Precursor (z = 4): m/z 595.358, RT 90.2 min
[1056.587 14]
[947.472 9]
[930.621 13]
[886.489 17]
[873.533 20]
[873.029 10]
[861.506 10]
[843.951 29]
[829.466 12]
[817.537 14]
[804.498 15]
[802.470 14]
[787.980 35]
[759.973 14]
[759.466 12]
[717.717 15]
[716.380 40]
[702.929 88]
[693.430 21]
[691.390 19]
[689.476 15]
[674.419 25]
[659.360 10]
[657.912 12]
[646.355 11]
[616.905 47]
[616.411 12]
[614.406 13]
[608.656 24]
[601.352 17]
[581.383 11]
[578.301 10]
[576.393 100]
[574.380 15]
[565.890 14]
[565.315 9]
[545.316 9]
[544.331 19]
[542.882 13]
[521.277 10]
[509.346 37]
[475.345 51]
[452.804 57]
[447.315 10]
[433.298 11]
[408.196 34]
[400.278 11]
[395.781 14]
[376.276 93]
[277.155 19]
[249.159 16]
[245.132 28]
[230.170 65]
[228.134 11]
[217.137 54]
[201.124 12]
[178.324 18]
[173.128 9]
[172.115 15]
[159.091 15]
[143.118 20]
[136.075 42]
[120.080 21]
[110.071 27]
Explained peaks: 136.075: Y immonium, 173.128: int(TV-CO), 201.124: int(TV), 217.137: a2, 228.134: int(GLG), 230.170: cleaved tag, 245.132: b2, 249.159: int(LY-CO), 277.155: int(LY), 376.276: y1, 408.196: b3, 475.345: y2, 521.277: b4, 544.331: int(DAK[TMT6plex]), 576.393: y3, 581.383: y6++, 601.352: int(GDAK[TMT6plex]), 616.905: y7++, 659.360: int(DAK[TMT6plex]D), 674.419: y8++, 689.476: y4, 691.390: b6, 702.929: y9++, 759.466: y10++, 759.973: y10++ M+1, 787.980: y11++, 804.498: y5, 873.029: y13++, 873.533: y13++ M+1
Ranking:
#1 MLYLIGLGLGDAK[TMT6plex]DITVK[TMT6plex] (almost certain, 99%)
Mods: a TMT 6/10/11-plex tag on K13 and a TMT 6/10/11-plex tag on K18
Elemental formula: C104[13C]8H190N22[15N]2O29S
Calculated mass: 2377.4060 Da
Intensity explained: 60%
Protein: Diphthine methyl ester synthase (DPH5, Q9H2P9)
Position in protein: 1-18

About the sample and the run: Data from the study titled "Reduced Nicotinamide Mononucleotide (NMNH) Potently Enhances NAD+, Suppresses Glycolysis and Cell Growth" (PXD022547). Sample from Homo sapiens. Proteins extracted in 8 M urea, reduced, alkylated, trypsin digested 14 h, TMT sixplex labelled, pooled, desalted, HPLC fractionated; nano-LC-MS/MS on Orbitrap Fusion Lumos in data-dependent acquisition. Conditions of this sample: material: cultured cells. Proteins were cut into peptides with trypsin. Acquired on Orbitrap Fusion Lumos with HCD.